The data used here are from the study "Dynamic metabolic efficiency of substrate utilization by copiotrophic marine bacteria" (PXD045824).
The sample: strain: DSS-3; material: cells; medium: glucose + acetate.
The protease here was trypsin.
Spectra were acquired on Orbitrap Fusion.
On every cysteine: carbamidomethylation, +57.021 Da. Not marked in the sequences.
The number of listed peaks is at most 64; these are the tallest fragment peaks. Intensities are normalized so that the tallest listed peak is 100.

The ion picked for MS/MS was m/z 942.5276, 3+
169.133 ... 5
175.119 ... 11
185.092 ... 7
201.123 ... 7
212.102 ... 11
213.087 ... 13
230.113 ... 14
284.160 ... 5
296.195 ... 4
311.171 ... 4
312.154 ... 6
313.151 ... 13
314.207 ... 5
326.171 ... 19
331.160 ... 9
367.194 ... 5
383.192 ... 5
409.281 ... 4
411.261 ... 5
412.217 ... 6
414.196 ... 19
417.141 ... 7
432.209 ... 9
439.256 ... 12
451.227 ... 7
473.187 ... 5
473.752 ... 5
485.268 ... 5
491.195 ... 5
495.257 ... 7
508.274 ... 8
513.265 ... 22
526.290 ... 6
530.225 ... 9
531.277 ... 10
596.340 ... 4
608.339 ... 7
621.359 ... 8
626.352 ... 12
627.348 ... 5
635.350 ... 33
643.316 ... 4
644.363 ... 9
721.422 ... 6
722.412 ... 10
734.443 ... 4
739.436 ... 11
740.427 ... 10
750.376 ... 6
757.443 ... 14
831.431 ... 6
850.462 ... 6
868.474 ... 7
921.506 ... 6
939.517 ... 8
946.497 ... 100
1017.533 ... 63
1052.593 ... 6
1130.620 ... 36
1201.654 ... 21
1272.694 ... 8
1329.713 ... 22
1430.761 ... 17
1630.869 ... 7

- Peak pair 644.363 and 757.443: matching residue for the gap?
  The gap is 113.080, which matches leucine or isoleucine (L/I), residue mass 113.084.

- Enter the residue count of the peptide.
  27 residues long.

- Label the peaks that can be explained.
  175.119 [y(1)]; 451.227 [y(3)]; 635.350 [y(5)]; 750.376 [y(6)]; 946.497 [y(8)]; 473.752 [y(8)++]; 1017.533 [y(9)]; 1130.620 [y(10)]; 1201.654 [y(11)]; 1272.694 [y(12)]; 1329.713 [y(13)]; 1430.761 [y(14)]; 1630.869 [y(16)]; 331.160 [b(3)]; 432.209 [b(4)]; 531.277 [b(5)]; 644.363 [b(6)]; 757.443 [b(7)]; 831.431 [y(7)-H2O]; 185.092 [b(2)-H2O]; 313.151 [b(3)-H2O]; 414.196 [b(4)-H2O]; 513.265 [b(5)-H2O]; 626.352 [b(6)-H2O]; 739.436 [b(7)-H2O]; 201.123 [TV internal]; 212.102 [TQ-H2O internal]; 213.087 [PD internal]; 230.113 [TQ internal]; 296.195 [TVL-H2O internal]; 312.154 [PVD internal]; 314.207 [TVL internal]; 326.171 [LPD internal]; 383.192 [APVD internal]; 439.256 [LLPD internal]

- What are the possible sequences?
  TTQTVLLPDLLSLTGAALAPVDALFER
Confidence: high
Also possible: none

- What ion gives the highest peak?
  m/z 946.497 is labelled y(8), which refers to the last 8 residues (PVDALFER), charge 1+.

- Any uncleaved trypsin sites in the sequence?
  The peptide contains none.